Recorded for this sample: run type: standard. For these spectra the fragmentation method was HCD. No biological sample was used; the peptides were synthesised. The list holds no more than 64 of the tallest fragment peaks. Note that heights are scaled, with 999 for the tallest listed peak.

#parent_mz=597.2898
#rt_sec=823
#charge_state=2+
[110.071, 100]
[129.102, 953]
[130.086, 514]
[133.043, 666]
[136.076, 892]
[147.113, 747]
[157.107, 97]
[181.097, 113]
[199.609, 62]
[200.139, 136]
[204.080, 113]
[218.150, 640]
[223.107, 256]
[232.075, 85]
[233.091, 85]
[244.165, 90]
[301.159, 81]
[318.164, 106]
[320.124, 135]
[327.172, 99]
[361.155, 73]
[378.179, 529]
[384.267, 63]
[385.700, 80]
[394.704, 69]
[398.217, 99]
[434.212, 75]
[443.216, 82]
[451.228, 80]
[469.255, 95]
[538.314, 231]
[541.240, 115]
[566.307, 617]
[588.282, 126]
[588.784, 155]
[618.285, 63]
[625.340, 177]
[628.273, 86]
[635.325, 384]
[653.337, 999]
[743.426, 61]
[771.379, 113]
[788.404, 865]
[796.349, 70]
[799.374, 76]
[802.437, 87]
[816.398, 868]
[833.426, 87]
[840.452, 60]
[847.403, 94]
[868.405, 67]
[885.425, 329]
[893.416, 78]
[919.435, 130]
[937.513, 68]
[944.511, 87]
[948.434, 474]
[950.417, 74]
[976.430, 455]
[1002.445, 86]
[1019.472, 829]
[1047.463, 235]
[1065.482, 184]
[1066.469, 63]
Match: RSGPPASYC[+57.0215]AK
Est. probability: 99%
Also possible: none in contention
Modifications: carbamidomethylation on C9 | Molecular formula: C50H80N16O16S | Calculated monoisotopic mass: 1192.5659 Da | Precursor error: -0.7 ppm | Explained intensity: 78% | Bonds covered: 7 of 10
Fragment ions: y1-H2O (129.10), y1-NH3 (130.09), Imm-C(cam) (133.04), Imm-Y (136.08), y1 (147.11), y2-H2O (200.14), int C[+57.0215]A-CO (204.08), y2 (218.15), int C[+57.0215]A (232.08), b3 (301.16), b7-H2O^2+ (318.16), b7^2+ (327.17), y3-NH3 (361.16), y3 (378.18), b4 (398.22), y4 (541.24), b6 (566.31), precursor-H2O^2+ (588.28), precursor-NH3^2+ (588.78), a7 (625.34), y5 (628.27), b7-H2O (635.33), b7 (653.34), a8 (788.40), b8-NH3 (799.37), b8 (816.40), y8 (893.42), a9 (948.43), b9 (976.43), y10-H2O (1019.47), b10 (1047.46)